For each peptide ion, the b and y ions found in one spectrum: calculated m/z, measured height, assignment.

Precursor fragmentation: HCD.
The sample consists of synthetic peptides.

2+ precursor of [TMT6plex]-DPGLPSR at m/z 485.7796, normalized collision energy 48
175.119	789	y1
262.151	40	y2
345.197	999	b1
359.204	220	y3
442.250	70	b2
472.288	50	y4
499.271	509	b3
529.309	50	y5
612.355	140	b4
626.362	869	y6

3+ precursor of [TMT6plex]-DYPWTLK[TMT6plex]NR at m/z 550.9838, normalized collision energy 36
175.119	444	y1
345.197	555	b1
508.260	777	b2
572.345	444	y7++
653.877	999	y8++
681.895	222	b7++
738.916	333	b8++
791.393	111	b4
892.440	111	b5

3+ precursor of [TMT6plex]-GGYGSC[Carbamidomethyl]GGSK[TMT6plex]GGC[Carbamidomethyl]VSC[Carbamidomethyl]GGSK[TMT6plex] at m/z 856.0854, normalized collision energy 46
287.192	519	b1
344.213	839	b2
376.276	869	y1
463.308	290	y2
507.276	779	b3
520.329	629	y3
564.298	599	b4
577.351	999	y4
651.330	470	b5
685.350	210	b10++
737.381	709	y5
811.361	300	b6
822.387	270	b13++
824.413	959	y6
868.382	400	b7
923.482	340	y7
925.404	529	b8
1012.436	350	b9
1083.512	250	y8
1140.534	320	y9
1197.555	569	y10

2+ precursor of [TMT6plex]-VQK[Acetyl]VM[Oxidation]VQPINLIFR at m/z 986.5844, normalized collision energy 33
175.119	400	y1
322.187	180	y2
329.239	999	b1
435.271	80	y3
457.297	490	b2
548.355	60	y4
550.820	50	b7++
627.403	629	b3
662.398	120	y5
726.471	629	b4
769.452	40	b11++
872.535	450	y7
972.575	150	b6
1000.594	240	y8
1099.662	150	y9
1100.634	380	b7

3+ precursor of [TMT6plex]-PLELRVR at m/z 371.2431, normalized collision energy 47
175.119	999	y1
215.648	34	y3++
272.190	258	y4++
274.187	413	y2
327.223	121	b1
393.253	34	y6++
430.288	17	y3
440.307	327	b2
543.373	17	y4
569.350	121	b3
672.415	34	y5
785.499	34	y6

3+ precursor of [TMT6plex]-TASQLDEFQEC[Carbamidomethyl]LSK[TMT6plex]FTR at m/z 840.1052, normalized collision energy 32
175.119	315	y1
276.167	53	y2
331.218	263	b1
390.750	35	y4++
402.255	210	b2
423.235	175	y3
434.266	53	y5++
489.287	158	b3
490.808	105	y6++
570.823	403	y7++
617.346	298	b4
635.345	123	y8++
699.374	158	y9++
730.430	245	b5
772.908	473	y10++
780.493	35	y4
837.430	999	y11++
845.457	806	b6
867.525	158	y5
894.943	175	y12++
951.485	158	y13++
974.499	579	b7
980.609	70	y6
1015.514	105	y14++
1048.540	123	b14++
1059.030	298	y15++
1094.549	403	y16++
1121.568	210	b8
1122.075	105	b15++
1140.640	175	y7
1172.598	386	b16++
1249.626	88	b9
1269.682	158	y8
1378.669	123	b10
1397.741	105	y9
1544.809	35	y10
1788.879	35	y12

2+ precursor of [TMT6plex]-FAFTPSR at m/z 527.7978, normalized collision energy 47
175.119	869	y1
262.151	50	y2
359.204	340	y3
377.239	659	b1
448.276	999	b2
460.251	60	y4
595.344	480	b3
607.320	50	y5
678.357	140	y6
696.392	120	b4